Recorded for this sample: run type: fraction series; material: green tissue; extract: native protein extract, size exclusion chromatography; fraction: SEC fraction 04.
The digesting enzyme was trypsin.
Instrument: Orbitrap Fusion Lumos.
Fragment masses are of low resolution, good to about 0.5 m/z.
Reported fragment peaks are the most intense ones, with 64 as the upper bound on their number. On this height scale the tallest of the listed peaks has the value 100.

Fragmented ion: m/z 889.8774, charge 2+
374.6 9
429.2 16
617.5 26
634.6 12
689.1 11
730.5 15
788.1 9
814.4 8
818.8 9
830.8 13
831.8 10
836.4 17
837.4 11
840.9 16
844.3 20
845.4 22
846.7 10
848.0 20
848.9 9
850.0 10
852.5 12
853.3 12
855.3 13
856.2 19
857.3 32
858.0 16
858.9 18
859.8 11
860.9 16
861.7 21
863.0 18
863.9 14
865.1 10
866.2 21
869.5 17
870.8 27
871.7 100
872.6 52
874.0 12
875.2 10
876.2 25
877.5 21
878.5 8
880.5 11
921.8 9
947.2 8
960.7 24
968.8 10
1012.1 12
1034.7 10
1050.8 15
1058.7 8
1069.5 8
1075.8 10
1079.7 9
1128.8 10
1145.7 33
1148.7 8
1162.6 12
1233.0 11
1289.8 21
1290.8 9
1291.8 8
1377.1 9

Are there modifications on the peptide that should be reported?
No modifications to list.

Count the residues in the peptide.
It has 17 residues.

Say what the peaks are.
374.6 y3, 617.5 y5, 730.5 y6, 845.4 y7, 960.7 y8, 1145.7 y10, 1289.8 y12, 689.1 y13^2, 634.6 b7, 1162.6 b12

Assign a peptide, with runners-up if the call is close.
DADTSGSGQDDIQDAQR
Chance of being right: 0.99
Lower-ranked matches: nothing close

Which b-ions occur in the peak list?
b7 and b12.

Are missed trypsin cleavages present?
The peptide contains none.

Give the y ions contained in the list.
y3, y5, y6, y7, y8, y10, y12 and y13.

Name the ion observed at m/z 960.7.
The identity of the m/z 960.7 peak is y8: the last 8 residues (DDIQDAQR), charge 1+.